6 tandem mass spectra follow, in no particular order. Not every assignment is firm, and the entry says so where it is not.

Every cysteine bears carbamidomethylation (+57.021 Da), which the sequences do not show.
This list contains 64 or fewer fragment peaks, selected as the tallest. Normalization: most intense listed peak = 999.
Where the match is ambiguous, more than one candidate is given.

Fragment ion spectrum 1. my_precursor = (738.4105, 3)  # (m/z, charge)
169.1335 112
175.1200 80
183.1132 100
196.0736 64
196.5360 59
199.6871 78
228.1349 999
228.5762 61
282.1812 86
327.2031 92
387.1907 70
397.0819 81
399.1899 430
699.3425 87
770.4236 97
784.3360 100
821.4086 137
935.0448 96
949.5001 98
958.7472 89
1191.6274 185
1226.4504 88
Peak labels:
175.1200 → y1 +R
821.4086 → y7
949.5001 → y8 +K
1191.6274 → y10 +EI
228.1349 → b2 +LN
327.2031 → b3 +V
Sequences that fit:
- LNVAPVSDIIEIKSPDTFVR (0.90)
Intensity explained: 48% | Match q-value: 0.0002 | Species: Mus musculus

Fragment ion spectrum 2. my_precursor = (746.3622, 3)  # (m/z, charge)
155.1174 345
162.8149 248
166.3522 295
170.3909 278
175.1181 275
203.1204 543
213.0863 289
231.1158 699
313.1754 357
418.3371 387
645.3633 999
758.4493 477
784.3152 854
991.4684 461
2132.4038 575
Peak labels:
175.1181 → y1 +R
645.3633 → y5
758.4493 → y6 +L
231.1158 → b2 +VM
203.1204 → a2
Sequences that fit:
- VMVATQQEMM[Oxidation]DAQLTLQQR (0.40)
- VMVATQQEM[Oxidation]MDAQLTLQQR (0.20)
The peaks do not settle the modification site.

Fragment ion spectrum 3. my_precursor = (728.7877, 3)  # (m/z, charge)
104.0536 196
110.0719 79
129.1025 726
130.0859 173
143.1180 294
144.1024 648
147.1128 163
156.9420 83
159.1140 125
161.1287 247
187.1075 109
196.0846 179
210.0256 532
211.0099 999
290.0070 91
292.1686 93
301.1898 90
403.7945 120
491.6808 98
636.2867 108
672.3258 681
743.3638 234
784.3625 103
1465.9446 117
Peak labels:
129.1025 → b2(2+) +KK
110.0719 → imm H
Sequences that fit:
- KKTHKPLVLIINNFHLIR (0.60)

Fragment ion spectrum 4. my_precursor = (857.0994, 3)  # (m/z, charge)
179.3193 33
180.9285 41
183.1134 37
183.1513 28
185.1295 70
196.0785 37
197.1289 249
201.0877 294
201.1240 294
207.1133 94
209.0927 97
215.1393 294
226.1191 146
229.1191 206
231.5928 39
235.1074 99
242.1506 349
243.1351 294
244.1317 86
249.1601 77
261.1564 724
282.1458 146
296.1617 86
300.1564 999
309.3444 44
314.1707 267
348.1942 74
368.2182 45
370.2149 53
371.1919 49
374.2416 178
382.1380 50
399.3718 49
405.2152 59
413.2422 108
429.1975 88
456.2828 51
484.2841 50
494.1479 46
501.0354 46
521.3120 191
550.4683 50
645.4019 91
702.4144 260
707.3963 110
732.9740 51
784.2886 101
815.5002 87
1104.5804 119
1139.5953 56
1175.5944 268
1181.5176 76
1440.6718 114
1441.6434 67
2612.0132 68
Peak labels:
261.1564 → y2 +NK
374.2416 → y3 +I
521.3120 → y4 +F
707.3963 → y5 +W
1440.6718 → y11
300.1564 → b3 +GIE
413.2422 → b4 +L
484.2841 → b5 +A
244.1317 → y2-NH3
282.1458 → b3-H2O
456.2828 → a5
296.1617 → int. ELA-H2O
314.1707 → int. ELA
348.1942 → int. LAY
382.1380 → int. HED
405.2152 → int. YLQ
Sequences that fit:
- GIELAYLQQLHSQHEDWFINK (0.90)
Intensity explained: 42% | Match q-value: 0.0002 | Species: Mus musculus

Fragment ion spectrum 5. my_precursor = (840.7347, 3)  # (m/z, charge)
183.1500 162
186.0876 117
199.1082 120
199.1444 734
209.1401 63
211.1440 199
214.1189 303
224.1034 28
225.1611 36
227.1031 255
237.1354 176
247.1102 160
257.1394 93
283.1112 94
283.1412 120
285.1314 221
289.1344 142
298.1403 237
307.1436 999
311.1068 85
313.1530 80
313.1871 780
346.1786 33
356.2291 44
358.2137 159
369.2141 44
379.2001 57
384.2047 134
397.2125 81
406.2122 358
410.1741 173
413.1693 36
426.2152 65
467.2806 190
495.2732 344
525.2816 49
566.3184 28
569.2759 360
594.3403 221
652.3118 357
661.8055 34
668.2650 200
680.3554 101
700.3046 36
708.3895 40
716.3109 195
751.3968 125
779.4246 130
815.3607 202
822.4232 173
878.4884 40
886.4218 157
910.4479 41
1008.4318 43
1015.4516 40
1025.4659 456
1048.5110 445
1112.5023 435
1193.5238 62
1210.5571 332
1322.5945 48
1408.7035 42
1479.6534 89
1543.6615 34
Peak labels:
307.1436 → y2 +CK
406.2122 → y3 +V
569.2759 → y4 +Y
716.3109 → y5 +M[Oxidation]
886.4218 → y7 +AV
1015.4516 → y8 +E
1112.5023 → y9 +P
199.1444 → b2 +VV
313.1871 → b3 +N
878.4884 → b8
289.1344 → y2-H2O
652.3118 → y5-CH4SO
822.4232 → y7-CH4SO
1048.5110 → y9-CH4SO
283.1412 → int. NAP
298.1403 → int. PEA
358.2137 → int. PIF
384.2047 → int. FHV
410.1741 → int. VM[Oxidation]Y
413.1693 → int. DPEA
495.2732 → int. PIFH
594.3403 → int. PIFHV
Sequences that fit:
- VVNAPIFHVNSDDPEAVM[Oxidation]YVCK (0.99)
Intensity explained: 58% | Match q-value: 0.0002 | Species: Mus musculus

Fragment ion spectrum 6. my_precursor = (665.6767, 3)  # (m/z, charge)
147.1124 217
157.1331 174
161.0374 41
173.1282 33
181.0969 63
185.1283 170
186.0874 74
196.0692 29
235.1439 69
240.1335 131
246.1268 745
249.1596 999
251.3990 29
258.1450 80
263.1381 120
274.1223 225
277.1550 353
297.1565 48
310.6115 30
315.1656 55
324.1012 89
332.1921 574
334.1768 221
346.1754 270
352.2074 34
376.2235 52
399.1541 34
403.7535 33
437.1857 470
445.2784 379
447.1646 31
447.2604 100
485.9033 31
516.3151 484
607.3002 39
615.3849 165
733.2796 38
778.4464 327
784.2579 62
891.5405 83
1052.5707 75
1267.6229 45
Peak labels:
147.1124 → y1 +K
263.1381 → b2 +YV
334.1768 → b3 +A
447.2604 → b4 +I
607.3002 → b5 +C
235.1439 → a2
Sequences that fit:
- YVAICKPLFYM[Oxidation]VIM[Oxidation]SK (0.90)
Intensity explained: 10% | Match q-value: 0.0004

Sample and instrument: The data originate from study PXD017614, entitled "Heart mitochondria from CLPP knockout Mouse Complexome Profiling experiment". Sample from Mus musculus. For digestion, trypsin was used. Spectra from Q Exactive. These are deconvoluted peaks, so an ion of higher charge, the precursor included, can appear at its 1+ m/z.